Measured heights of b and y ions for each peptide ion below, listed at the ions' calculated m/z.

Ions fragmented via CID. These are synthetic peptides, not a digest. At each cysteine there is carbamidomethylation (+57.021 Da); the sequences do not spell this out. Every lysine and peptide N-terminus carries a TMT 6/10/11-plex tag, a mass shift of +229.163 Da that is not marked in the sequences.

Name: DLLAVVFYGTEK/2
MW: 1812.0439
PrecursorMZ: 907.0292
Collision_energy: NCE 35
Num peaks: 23
345.197 30 b1
376.276 18 y1
458.281 35 b2
487.263 1 y6++
505.318 8 y2
571.365 55 b3
606.366 10 y3
642.402 93 b4
663.387 50 y4
741.471 100 b5
826.451 52 y5
840.539 77 b6
973.519 91 y6
987.608 39 b7
1072.588 94 y7
1150.671 18 b8
1171.656 44 y8
1207.692 6 b9
1242.693 52 y9
1308.740 3 b10
1355.777 17 y10
1437.783 4 b11
1468.861 9 y11

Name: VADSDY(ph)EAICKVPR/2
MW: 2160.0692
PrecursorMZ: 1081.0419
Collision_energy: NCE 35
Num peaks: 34
329.239 9 b1
371.240 5 y3
400.276 11 b2
515.303 100 b3
536.829 1 y7++
601.350 2 y8++
602.335 6 b4
717.362 62 b5
722.865 7 y9++
728.498 13 y4
780.378 3 y10++
823.894 24 y11++
881.408 8 y12++
888.529 39 y5
895.925 3 b11++
916.926 23 y13++
945.460 21 b12++
960.391 7 b6
993.986 16 b13++
1001.613 34 y6
1072.650 22 y7
1089.434 8 b7
1160.471 12 b8
1201.693 8 y8
1273.555 20 b9
1433.586 4 b10
1444.722 54 y9
1559.749 4 y10
1646.781 79 y11
1761.808 7 y12
1790.844 6 b11
1832.845 8 y13
1889.912 24 b12
1986.965 4 b13

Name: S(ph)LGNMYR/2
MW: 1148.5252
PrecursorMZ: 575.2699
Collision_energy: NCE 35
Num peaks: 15
175.119 12 y1
292.136 1 y4++
320.647 2 y5++
338.182 9 y2
377.189 15 y6++
397.169 13 b1
469.223 10 y3
510.253 10 b2
567.274 100 b3
583.266 12 y4
640.287 12 y5
681.317 10 b4
753.371 25 y6
812.357 10 b5
975.421 16 b6

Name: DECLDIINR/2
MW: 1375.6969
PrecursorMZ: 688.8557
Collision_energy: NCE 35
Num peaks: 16
289.162 1 y2
345.197 10 b1
402.246 2 y3
474.240 9 b2
515.330 77 y4
516.761 18 y8++
630.357 4 y5
634.270 7 b3
743.441 2 y6
747.354 5 b4
862.381 100 b5
903.472 9 y7
975.465 16 b6
1032.514 12 y8
1088.550 9 b7
1202.592 8 b8

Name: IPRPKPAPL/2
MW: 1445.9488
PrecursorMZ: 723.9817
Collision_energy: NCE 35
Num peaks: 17
229.155 6 y2
343.254 42 b1
397.245 1 y4
504.332 1 y7++
525.863 22 b5++
552.858 36 y8++
574.389 7 b6++
596.408 29 b3
609.908 58 b7++
658.434 16 b8++
693.461 6 b4
754.502 2 y5
851.555 19 y6
1007.656 1 y7
1050.719 6 b5
1104.709 100 y8
1218.809 15 b7

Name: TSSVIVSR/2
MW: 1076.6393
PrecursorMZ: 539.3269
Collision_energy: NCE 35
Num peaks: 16
175.119 28 y1
262.151 6 y2
287.190 6 y5++
331.218 15 b1
361.219 5 y3
374.222 2 y7++
418.250 7 b2
474.303 10 y4
505.282 16 b3
573.372 5 y5
604.350 55 b4
660.404 15 y6
717.434 100 b5
747.436 40 y7
816.503 68 b6
903.535 37 b7

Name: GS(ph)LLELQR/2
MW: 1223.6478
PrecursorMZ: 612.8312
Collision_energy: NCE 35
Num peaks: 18
175.119 7 y1
273.156 5 y4++
287.192 12 b1
303.178 13 y2
329.698 14 y5++
386.240 4 y6++
416.262 100 y3
454.190 26 b2
469.739 36 y7++
545.304 61 y4
567.274 20 b3
658.388 39 y5
680.358 49 b4
771.472 96 y6
809.401 63 b5
922.485 22 b6
938.471 5 y7
1050.543 21 b7

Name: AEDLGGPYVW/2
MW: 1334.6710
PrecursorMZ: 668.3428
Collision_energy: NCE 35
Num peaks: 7
564.282 33 y4
621.303 17 y5
658.361 67 b4
715.382 17 b5
772.404 50 b6
1032.520 100 b8
1131.588 100 b9

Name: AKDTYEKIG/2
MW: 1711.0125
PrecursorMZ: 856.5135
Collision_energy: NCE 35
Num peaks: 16
301.207 6 b1
546.381 22 y3
583.827 2 b6++
658.465 10 b2
675.424 10 y4
706.414 10 y8++
762.455 100 b7++
773.492 71 b3
818.997 61 b8++
838.487 10 y5
874.540 3 b4
939.535 49 y6
1037.603 8 b5
1054.562 10 y7
1166.646 23 b6
1411.820 3 y8

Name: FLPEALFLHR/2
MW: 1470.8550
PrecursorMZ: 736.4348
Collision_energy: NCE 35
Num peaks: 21
312.178 3 y2
343.211 2 y5++
377.239 43 b1
378.729 2 y6++
425.262 1 y3
490.323 45 b2
491.777 2 y8++
572.330 5 y4
587.375 2 b3
649.379 6 b9++
685.414 6 y5
716.418 18 b4
756.452 24 y6
787.455 7 b5
885.494 3 y7
900.539 12 b6
982.547 100 y8
1047.608 14 b7
1095.631 26 y9
1160.692 22 b8
1297.751 15 b9

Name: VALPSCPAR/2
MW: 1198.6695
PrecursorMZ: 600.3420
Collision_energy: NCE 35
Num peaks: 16
175.119 5 y1
329.239 42 b1
343.209 7 y3
344.166 2 y6++
400.276 67 b2
503.239 3 y4
513.360 85 b3
590.271 3 y5
610.413 2 b4
687.324 100 y6
697.445 10 b5
800.408 31 y7
857.475 28 b6
871.445 85 y8
954.528 1 b7
1025.565 14 b8